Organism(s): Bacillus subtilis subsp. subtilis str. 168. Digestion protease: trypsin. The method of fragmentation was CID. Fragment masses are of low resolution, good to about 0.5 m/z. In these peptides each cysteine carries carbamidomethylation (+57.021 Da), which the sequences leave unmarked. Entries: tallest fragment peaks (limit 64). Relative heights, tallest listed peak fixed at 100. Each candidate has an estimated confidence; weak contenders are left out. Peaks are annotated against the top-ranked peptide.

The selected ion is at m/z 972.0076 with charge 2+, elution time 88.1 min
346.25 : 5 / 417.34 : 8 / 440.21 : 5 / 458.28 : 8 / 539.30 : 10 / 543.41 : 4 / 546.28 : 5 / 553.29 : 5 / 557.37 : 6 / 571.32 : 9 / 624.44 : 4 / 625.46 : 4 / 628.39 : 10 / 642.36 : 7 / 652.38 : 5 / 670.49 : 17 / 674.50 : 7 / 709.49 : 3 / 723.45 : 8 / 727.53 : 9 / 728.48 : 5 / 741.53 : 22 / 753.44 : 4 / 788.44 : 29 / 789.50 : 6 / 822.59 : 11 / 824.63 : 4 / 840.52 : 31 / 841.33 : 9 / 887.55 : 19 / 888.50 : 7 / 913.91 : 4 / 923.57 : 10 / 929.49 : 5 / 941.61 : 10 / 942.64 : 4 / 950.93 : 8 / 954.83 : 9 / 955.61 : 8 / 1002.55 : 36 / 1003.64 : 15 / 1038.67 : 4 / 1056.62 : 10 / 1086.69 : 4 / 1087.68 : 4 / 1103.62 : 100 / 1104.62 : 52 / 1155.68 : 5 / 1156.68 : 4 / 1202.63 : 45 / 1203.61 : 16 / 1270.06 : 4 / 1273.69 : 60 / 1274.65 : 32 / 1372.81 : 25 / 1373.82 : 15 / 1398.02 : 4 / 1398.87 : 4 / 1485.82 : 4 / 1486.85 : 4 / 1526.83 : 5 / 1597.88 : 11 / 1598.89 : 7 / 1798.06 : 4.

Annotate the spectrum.
y3: 346.25
y4: 417.34
b5-H2O: 440.21
b5: 458.28
a6: 543.41
y5: 546.28
b6-H2O: 553.29
b6: 571.32
y12-H2O^2+: 628.39
a7: 642.36
b7-H2O: 652.38
b7: 670.49
y6: 674.50
b8-H2O: 723.45
b8: 741.53
y7: 788.44
y7 M+1: 789.50
b9-H2O: 822.59
b9: 840.52
b9 M+1: 841.33
y8: 887.55
y8 M+1: 888.50
b10-H2O: 923.57
b10: 941.61
b10 M+1: 942.64
y9: 1002.55
y9 M+1: 1003.64
b11-H2O: 1038.67
b11: 1056.62
y10-NH3: 1086.69
y10: 1103.62
y10 M+1: 1104.62
b12: 1155.68
b12 M+1: 1156.68
y11: 1202.63
y11 M+1: 1203.61
y12: 1273.69
y12 M+1: 1274.65
y13: 1372.81
y13 M+1: 1373.82
y14: 1485.82
y14 M+1: 1486.85
b15: 1526.83
b16: 1597.88
b16 M+1: 1598.89

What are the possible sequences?
LSGAEIVAVTDVNQEAAQK - almost certain, 99%

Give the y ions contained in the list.
y3, y4, y5, y6, y7, y8, y9, y10, y11, y12, y13 and y14.